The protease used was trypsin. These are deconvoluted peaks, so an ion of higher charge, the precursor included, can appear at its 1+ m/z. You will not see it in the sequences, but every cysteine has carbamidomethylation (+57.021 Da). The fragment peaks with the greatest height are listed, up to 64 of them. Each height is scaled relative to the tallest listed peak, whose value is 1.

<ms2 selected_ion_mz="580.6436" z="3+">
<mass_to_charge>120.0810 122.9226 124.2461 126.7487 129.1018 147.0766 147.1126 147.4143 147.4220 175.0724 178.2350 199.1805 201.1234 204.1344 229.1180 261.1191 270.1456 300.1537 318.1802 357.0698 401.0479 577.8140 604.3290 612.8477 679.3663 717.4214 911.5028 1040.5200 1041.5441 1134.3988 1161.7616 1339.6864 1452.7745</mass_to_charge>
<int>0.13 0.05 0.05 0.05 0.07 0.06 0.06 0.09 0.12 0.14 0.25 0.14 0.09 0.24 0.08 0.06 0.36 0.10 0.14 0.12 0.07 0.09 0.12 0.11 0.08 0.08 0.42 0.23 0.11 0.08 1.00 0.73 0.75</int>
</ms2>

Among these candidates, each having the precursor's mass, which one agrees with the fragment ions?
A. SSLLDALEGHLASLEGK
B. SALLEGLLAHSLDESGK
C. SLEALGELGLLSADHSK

Option A.

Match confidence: confident, 99%
Fragment matches: 129.1018: y1-H2O, 147.0766: a2, 147.1126: y1, 175.0724: b2, 201.1234: SL internal, 204.1344: y2, 229.1180: LD internal, 270.1456: b3-H2O, 300.1537: LDA internal, 604.3290: y6, 717.4214: y7, 911.5028: y9, 1040.5200: y10, 1339.6864: y13, 1452.7745: y14